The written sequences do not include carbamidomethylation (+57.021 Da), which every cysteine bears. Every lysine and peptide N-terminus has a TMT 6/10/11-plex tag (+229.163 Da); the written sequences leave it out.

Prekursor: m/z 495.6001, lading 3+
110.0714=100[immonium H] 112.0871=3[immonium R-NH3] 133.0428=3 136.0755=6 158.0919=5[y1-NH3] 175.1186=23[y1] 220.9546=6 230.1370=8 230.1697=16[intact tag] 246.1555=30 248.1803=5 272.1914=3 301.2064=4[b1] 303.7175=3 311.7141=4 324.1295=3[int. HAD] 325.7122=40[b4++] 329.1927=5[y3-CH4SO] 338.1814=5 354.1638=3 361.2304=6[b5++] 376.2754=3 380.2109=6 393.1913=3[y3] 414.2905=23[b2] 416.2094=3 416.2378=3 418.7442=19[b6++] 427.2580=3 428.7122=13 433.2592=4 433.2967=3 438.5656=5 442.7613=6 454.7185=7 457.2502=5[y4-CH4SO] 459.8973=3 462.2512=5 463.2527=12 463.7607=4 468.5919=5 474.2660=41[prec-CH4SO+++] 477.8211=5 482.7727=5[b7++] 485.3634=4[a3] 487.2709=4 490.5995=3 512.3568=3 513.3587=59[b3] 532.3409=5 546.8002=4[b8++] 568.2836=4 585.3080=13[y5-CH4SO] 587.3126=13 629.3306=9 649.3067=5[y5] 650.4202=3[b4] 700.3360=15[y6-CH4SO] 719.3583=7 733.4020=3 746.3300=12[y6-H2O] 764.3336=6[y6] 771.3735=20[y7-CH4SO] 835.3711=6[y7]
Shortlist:
- AIVHADQQAM(+15.99)R [high]
Elemental formula: C59[13C]4H106N19[15N]O19S
Precursor mass error: +1.1 ppm
Share of listed intensity explained: 67%
Cleavages seen: 9 of 10
Precursor neutral mass: 1483.778 Da

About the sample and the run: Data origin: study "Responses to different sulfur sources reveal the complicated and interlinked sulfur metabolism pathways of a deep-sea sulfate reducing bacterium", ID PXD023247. Biological source: Oceanidesulfovibrio marinus. The sample: run type: fraction series; strain: CS1; material: cells. Protease: trypsin. Mass spectrometer: Q Exactive Plus. Fragmentation method: HCD.